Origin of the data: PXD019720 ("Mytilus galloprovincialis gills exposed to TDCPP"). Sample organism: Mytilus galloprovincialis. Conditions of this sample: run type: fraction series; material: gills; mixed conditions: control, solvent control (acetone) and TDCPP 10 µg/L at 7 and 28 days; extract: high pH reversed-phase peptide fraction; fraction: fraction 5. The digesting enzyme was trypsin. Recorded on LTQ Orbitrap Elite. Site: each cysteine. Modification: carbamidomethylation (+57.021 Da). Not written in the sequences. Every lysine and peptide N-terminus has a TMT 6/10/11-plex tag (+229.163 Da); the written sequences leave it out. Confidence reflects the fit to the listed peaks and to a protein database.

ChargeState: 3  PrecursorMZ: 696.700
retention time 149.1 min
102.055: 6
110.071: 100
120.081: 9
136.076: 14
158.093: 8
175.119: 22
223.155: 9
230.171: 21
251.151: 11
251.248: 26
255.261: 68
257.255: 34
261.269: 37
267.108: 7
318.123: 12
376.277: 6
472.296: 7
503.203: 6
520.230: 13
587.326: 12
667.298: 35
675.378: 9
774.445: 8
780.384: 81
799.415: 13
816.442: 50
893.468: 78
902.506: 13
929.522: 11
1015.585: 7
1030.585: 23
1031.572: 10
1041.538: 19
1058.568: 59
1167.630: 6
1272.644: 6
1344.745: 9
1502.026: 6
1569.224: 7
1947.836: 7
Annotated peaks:
102.055 → imm E
110.071 → imm H
120.081 → imm F
158.093 → y1-NH3
175.119 → y1
223.155 → int. HL-CO
230.171 → cleaved tag
251.151 → int. HL
267.108 → int. EH
318.123 → y2-NH3
503.203 → y4-NH3
520.230 → y4
667.298 → y5
780.384 → y6
799.415 → b5-NH3
816.442 → b5
893.468 → y7
929.522 → b6
1041.538 → b7-NH3
1058.568 → b7
1272.644 → y10
Best candidate: RSDLDLEHLLFNACR
Probability: 99%
Modifications: only the fixed ones
Cleavages seen: 8 of 14
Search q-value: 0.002
Residues the ladder does not order: R1-D5, N12-C14